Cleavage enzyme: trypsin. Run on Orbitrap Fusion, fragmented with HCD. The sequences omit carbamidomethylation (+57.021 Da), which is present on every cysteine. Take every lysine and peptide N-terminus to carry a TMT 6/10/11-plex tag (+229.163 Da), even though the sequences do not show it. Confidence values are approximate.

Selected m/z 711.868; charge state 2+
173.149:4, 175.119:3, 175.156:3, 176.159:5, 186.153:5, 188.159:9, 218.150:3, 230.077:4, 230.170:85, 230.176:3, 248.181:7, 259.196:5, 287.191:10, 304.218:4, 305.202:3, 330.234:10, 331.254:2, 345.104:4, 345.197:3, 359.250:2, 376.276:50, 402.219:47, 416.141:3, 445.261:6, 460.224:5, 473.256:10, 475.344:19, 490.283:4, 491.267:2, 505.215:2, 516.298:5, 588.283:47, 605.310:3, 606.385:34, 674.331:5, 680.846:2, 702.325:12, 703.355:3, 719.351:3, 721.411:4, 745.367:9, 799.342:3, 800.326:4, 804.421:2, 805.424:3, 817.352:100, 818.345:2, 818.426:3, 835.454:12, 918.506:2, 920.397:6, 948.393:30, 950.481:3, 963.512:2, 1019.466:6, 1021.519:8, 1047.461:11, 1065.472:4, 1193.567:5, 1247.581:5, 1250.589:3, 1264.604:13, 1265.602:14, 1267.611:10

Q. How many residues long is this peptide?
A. 9 residues in total.

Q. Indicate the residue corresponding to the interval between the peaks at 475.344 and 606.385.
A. Observed difference: 131.041. Matching residue: methionine (M). Residue mass: 131.040.

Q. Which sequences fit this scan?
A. GDADNDMVK
Posterior probability: 0.99

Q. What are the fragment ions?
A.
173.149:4 [?], 175.119:3 [?], 175.156:3 [?], 176.159:5 [?], 186.153:5 [?], 188.159:9 [?], 218.150:3 [?], 230.077:4 [DN internal], 230.170:85 [cleaved tag], 230.176:3 [?], 248.181:7 [?], 259.196:5 [a1], 287.191:10 [b1], 304.218:4 [?], 305.202:3 [?], 330.234:10 [?], 331.254:2 [?], 345.104:4 [DND internal], 345.197:3 [?], 359.250:2 [y1-NH3], 376.276:50 [y1], 402.219:47 [b2], 416.141:3 [DADN internal], 445.261:6 [a3], 460.224:5 [?], 473.256:10 [b3], 475.344:19 [y2], 490.283:4 [?], 491.267:2 [?], 505.215:2 [?], 516.298:5 [?], 588.283:47 [b4], 605.310:3 [?], 606.385:34 [y3], 674.331:5 [a5], 680.846:2 [?], 702.325:12 [b5], 703.355:3 [parent-NH3^2+], 719.351:3 [?], 721.411:4 [y4], 745.367:9 [?], 799.342:3 [b6-H2O], 800.326:4 [b6-NH3], 804.421:2 [?], 805.424:3 [?], 817.352:100 [b6], 818.345:2 [?], 818.426:3 [y5-NH3], 835.454:12 [y5], 918.506:2 [?], 920.397:6 [a7], 948.393:30 [b7], 950.481:3 [y6], 963.512:2 [?], 1019.466:6 [a8], 1021.519:8 [y7], 1047.461:11 [b8], 1065.472:4 [?], 1193.567:5 [?], 1247.581:5 [?], 1250.589:3 [?], 1264.604:13 [?], 1265.602:14 [?], 1267.611:10 [?]

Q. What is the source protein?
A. ATP-binding cassette sub-family A member 2 (Abca2, Q9ESR9), residues 2044 to 2052.

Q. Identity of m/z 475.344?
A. m/z 475.344 is identified as y2, representing the last 2 residues (VK), charge 1+.